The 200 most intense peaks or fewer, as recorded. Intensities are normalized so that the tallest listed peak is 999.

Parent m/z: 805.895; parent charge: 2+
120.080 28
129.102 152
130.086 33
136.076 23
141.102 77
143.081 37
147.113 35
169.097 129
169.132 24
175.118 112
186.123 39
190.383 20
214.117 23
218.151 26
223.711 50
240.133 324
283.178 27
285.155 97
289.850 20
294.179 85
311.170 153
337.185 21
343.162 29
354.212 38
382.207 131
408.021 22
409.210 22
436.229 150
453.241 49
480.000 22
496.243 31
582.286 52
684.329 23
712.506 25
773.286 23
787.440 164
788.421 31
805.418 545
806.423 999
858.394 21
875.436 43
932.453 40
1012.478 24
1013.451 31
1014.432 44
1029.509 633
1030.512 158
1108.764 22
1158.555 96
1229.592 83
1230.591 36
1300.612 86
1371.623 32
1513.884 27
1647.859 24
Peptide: PAAAAAEPGPPASSFGGR
Estimated confidence: 99%
Mods: none; Explained intensity: 50%; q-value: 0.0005; Neutral mass: 1609.775 Da
Ion assignments: 175.118 -> y1; 436.229 -> y4; 875.436 -> y9; 932.453 -> y10; 1029.509 -> y11; 1158.555 -> y12; 1229.592 -> y13; 1300.612 -> y14; 169.097 -> b2; 240.133 -> b3; 311.170 -> b4; 382.207 -> b5; 453.241 -> b6; 582.286 -> b7; 1012.478 -> y11-NH3; 141.102 -> a2; 283.178 -> a4; 354.212 -> a5; 143.081 -> internal AA; 214.117 -> internal AAA; 285.155 -> internal AAAA; 343.162 -> internal AAAE; 120.080 -> imm. F; 1030.512 -> y11 isotope; 1230.591 -> y13 isotope

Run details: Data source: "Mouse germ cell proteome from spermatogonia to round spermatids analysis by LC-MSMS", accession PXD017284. This sample is of Mus musculus origin. Recorded for this sample: material: male germ cells; fraction: fraction 2. Proteins were digested with trypsin. Instrument: Q Exactive HF; fragmentation: HCD.